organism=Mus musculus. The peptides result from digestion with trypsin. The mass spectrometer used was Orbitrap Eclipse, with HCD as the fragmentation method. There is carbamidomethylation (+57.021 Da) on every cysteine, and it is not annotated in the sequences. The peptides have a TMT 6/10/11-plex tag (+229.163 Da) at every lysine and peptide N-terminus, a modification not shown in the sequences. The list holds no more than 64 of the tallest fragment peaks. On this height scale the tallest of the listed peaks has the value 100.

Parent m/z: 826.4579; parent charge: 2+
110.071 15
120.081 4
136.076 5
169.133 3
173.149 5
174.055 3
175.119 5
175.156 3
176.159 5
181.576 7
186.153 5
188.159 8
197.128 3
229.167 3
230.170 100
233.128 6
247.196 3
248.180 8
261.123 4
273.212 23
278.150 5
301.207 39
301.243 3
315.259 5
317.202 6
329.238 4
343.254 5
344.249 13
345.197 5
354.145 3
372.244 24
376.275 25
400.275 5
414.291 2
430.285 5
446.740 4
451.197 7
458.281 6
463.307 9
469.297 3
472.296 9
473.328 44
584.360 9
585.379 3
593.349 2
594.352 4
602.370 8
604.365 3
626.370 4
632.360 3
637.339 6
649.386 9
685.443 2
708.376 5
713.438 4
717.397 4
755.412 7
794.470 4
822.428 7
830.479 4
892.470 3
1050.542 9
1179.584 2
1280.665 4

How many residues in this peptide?
10 residues in total.

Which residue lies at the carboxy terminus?
Lysine (K).

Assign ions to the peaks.
m/z 376.275: y1 +K
m/z 473.328: y2 +P
m/z 602.370: y3 +E
m/z 717.397: y4 +D
m/z 830.479: y5 +L
m/z 1280.665: y8 +PYW(+3.99)
m/z 301.207: b1 +A
m/z 372.244: b2 +A
m/z 469.297: b3 +P
m/z 632.360: b4 +Y
m/z 822.428: b5 +W(+3.99)
m/z 1050.542: b7 +LD
m/z 1179.584: b8 +E
m/z 584.360: y3-H2O
m/z 273.212: a1
m/z 344.249: a2
m/z 604.365: a4
m/z 233.128: int(PY-CO)
m/z 261.123: int(PY)
m/z 354.145: int(YW(+3.99))
m/z 451.197: int(PYW(+3.99))
m/z 136.076: immonium Y
m/z 230.170: tag ion

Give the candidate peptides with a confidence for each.
AAPYW(+3.99)LDEPK - fairly high, 90%